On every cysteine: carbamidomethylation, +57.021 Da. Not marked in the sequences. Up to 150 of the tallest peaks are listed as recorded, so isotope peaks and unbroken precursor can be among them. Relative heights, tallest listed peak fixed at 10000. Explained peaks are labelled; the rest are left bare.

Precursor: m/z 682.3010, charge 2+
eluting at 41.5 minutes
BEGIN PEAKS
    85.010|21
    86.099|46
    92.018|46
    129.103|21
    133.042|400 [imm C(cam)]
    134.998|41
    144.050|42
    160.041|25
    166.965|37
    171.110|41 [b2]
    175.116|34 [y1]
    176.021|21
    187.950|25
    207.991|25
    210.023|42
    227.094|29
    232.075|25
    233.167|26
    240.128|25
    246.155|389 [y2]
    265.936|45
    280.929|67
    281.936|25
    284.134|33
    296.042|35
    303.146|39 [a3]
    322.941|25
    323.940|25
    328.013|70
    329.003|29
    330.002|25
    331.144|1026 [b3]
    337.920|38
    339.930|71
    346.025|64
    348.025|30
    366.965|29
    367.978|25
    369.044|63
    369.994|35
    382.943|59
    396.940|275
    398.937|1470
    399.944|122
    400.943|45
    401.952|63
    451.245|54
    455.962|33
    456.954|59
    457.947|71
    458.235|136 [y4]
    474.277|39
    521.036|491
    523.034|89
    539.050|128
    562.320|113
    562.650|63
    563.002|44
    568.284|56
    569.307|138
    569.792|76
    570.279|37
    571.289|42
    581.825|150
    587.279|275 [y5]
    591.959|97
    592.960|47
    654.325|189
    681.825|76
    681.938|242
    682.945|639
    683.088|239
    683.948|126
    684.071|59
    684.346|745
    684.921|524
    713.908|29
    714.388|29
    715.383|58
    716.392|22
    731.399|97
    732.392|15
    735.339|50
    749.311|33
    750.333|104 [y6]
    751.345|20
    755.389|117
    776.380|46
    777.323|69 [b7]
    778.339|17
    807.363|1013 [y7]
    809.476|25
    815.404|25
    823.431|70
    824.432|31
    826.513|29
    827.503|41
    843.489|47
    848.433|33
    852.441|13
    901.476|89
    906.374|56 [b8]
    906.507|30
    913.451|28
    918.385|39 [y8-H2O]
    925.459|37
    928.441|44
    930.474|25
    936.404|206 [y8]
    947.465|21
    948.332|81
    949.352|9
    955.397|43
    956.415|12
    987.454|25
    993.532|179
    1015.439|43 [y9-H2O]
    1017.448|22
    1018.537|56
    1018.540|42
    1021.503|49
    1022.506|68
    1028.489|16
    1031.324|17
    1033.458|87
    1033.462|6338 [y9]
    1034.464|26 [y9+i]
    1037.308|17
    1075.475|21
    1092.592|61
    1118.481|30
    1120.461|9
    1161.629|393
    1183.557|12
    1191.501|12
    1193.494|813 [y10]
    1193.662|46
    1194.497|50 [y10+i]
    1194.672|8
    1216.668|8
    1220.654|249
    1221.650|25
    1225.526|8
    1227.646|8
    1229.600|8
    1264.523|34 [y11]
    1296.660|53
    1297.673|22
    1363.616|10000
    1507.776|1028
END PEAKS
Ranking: {"VACPEGYEPDAR": "99%"}
Molecular formula: C57H86N16O21S
Theoretical neutral mass: 1362.5874 Da
Precursor error: +0.0 ppm
Matched intensity: 34%
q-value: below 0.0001
Order taken from the database: P9-D10

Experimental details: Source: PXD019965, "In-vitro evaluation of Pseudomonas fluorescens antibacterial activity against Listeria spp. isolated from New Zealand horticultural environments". The biological source of the sample is Pseudomonas fluorescens. The sample: material: cells; medium: BHI broth; time: 24 h growth; extract: whole-cell lysate, tryptic digest. enzyme=trypsin. Spectra were acquired on TripleTOF 6600.